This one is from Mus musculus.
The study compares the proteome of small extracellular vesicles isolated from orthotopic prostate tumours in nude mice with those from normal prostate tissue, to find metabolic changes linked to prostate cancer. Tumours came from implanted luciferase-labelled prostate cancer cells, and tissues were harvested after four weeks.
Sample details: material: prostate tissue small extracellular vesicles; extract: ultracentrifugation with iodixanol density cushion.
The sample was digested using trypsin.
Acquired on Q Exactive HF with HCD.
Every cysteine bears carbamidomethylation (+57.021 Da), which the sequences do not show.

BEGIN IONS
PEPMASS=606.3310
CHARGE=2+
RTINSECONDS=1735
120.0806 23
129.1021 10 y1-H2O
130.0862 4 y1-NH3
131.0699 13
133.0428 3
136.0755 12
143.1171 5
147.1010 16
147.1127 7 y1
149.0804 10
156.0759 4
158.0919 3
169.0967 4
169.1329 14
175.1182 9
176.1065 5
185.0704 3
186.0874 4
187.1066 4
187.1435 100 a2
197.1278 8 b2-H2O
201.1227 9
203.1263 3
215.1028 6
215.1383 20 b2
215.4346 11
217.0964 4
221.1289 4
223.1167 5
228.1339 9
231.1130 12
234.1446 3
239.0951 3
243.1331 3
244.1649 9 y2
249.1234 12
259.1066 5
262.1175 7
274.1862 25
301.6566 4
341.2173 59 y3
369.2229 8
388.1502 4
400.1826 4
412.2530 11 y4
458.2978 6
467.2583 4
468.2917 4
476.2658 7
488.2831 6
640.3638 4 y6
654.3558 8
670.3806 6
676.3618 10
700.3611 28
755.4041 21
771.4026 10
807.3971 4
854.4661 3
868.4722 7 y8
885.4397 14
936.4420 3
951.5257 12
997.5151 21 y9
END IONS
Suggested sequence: TIEDIEVAPPK 98%
Chemical formula: C54H90N12O19; Monoisotopic mass: 1210.6445 Da; Mass error: +2.4 ppm; Intensity explained: 38%; Cleavages seen: 7 of 10; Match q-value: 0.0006; Protein: Alcohol dehydrogenase 1 (Adh1, P00329); Residues: 23-33; Order not shown by the fragments: T1-I2, D4-I5, E6-V7